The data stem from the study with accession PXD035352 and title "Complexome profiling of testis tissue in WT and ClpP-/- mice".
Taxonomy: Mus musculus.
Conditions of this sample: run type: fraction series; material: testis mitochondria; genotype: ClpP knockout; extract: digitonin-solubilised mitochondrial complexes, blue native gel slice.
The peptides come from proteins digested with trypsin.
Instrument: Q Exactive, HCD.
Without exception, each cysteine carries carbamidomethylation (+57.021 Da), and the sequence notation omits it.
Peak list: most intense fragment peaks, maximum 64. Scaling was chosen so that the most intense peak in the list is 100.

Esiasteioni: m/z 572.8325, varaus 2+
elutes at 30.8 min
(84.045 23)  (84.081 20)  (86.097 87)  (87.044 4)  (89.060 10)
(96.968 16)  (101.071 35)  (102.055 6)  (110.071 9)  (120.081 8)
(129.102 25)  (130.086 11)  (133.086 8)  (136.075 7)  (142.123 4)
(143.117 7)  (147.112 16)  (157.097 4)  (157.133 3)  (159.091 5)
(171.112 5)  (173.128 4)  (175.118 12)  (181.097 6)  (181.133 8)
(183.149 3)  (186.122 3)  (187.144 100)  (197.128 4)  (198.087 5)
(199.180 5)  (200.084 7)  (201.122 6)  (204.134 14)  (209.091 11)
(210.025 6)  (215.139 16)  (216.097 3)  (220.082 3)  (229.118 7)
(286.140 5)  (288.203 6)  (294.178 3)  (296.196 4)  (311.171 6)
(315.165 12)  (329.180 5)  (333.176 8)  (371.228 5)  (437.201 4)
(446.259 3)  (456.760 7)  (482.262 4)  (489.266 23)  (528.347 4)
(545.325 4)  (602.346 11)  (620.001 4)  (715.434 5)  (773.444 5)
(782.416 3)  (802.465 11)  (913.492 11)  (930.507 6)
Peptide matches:
* TIQSLLGVEGK - almost certain
PTMs: none
Precursor mass error: +0.4 ppm
Intensity explained: 73%
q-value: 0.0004
Organism: Mus musculus
Stretches of unproven order: T1-I2, G7-V8
Ion assignments: 84.045 [imm. E-H2O], 84.081 [imm. K-NH3], 86.097 [imm. L/I], 101.071 [imm. Q], 102.055 [imm. E], 129.102 [y1-H2O], 130.086 [y1-NH3], 143.117 [int(LG-CO)], 147.112 [y1], 157.097 [int(GV)], 171.112 [int(LG)], 173.128 [int(SL-CO)], 186.122 [y2-H2O], 187.144 [a2], 197.128 [b2-H2O], 198.087 [int(QS-H2O)], 201.122 [int(SL)], 204.134 [y2], 215.139 [b2], 216.097 [int(QS)], 229.118 [int(VE)], 286.140 [int(GVE)], 311.171 [int(IQS-H2O)], 315.165 [y3-H2O], 329.180 [int(IQS)], 333.176 [y3], 371.228 [int(SLLG)], 456.760 [y9-H2O²⁺], 489.266 [y5], 602.346 [y6], 715.434 [y7], 802.465 [y8], 913.492 [y9-NH3]